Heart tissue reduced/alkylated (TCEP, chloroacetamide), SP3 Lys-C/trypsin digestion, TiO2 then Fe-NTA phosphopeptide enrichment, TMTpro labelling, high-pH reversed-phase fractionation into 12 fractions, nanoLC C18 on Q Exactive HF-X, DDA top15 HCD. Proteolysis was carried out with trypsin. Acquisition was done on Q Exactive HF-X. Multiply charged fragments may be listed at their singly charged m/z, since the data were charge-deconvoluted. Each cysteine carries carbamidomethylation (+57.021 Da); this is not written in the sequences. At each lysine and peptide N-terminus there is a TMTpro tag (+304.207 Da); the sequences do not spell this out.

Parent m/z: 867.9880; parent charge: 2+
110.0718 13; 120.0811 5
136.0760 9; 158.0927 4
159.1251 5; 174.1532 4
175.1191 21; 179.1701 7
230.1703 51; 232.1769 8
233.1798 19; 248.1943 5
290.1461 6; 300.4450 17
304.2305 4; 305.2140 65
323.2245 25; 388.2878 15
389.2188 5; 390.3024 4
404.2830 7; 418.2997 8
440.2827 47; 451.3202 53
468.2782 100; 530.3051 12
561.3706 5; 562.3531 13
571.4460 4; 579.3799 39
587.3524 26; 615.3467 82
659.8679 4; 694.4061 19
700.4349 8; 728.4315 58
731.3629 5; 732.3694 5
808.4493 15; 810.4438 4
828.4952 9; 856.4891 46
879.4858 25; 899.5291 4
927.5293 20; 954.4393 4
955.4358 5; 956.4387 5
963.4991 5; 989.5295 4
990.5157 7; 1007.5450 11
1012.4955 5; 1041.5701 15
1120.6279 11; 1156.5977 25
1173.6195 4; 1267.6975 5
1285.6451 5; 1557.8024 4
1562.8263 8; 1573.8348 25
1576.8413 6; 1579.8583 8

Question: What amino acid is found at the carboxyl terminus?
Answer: K, lysine.

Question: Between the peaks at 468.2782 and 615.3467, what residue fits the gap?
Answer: A residue mass of 147.0684, that of phenylalanine (F), matches the observed gap of 147.0685.

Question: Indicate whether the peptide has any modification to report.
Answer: No reportable modification.

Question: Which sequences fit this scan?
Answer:
#1 YFLQANDQK	99%

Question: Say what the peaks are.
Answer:
120.0811: F immonium
136.0760: Y immonium
305.2140: whole tag
389.2188: FLQ internal
440.2827: a1
451.3202: y1
468.2782: b1
561.3706: y2-H2O
562.3531: y2-NH3
579.3799: y2
587.3524: a2
615.3467: b2
694.4061: y3
700.4349: a3
728.4315: b3
808.4493: y4
828.4952: a4
856.4891: b4
879.4858: y5
899.5291: a5
927.5293: b5
989.5295: y6-H2O
990.5157: y6-NH3
1007.5450: y6
1041.5701: b6
1120.6279: y7
1156.5977: b7
1267.6975: y8